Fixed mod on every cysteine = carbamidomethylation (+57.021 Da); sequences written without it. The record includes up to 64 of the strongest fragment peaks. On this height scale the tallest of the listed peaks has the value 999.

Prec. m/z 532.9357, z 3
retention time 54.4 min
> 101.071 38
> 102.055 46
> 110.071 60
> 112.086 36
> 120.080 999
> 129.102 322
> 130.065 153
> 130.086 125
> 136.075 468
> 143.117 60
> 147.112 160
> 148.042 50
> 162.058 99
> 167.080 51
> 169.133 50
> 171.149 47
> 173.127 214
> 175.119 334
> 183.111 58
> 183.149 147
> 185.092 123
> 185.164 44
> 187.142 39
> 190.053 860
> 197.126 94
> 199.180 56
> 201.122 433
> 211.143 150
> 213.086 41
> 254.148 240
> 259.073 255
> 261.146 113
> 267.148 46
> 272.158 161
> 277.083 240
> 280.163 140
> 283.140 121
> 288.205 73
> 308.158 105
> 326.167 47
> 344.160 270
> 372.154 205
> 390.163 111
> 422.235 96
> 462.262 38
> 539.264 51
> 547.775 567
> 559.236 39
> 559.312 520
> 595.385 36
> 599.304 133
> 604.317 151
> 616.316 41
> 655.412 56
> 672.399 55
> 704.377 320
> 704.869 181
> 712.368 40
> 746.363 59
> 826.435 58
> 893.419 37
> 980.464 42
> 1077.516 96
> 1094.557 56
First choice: (+42.01)-M(+15.99)SLIPSFFGNNRR
Estimated probability: 0.99
Calculated monoisotopic mass: 1595.7878 Da; Intensity explained: 63%; Bond coverage: 7 of 12; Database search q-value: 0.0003; Precursor neutral mass: 1595.785 Da; Residues whose order the peaks leave open: P5-F8, N10-R12
Assignments:
- 175.119: y1
- 559.312: y4
- 616.316: y5
- 1094.557: y9
- 547.775: y9 2+
- 604.317: y10 2+
- 704.377: y12 2+
- 190.053: b1
- 277.083: b2
- 390.163: b3
- 599.304: y5-NH3
- 746.363: y6-NH3
- 980.464: y8-NH3
- 1077.516: y9-NH3
- 539.264: y9-NH3 2+
- 213.086: b2-CH4SO
- 259.073: b2-H2O
- 326.167: b3-CH4SO
- 372.154: b3-H2O
- 162.058: a1
- 167.080: int PS-H2O
- 173.127: int SL-CO
- 183.111: int SL-H2O
- 183.149: int IP-CO
- 185.092: int PS
- 201.122: int SL
- 211.143: int IP
- 112.086: imm(R-NH3)
- 120.080: imm(F)

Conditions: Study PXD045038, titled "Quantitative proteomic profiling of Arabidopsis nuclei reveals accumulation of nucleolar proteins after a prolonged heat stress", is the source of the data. The material is from Arabidopsis thaliana. Conditions of this sample: strain: Col-0; material: seedling nuclei; time: 15-day-old seedlings; medium: MS medium with 1% sucrose; extract: nuclear protein extract. Proteins were proteolysed with trypsin. MS used: Q Exactive Plus.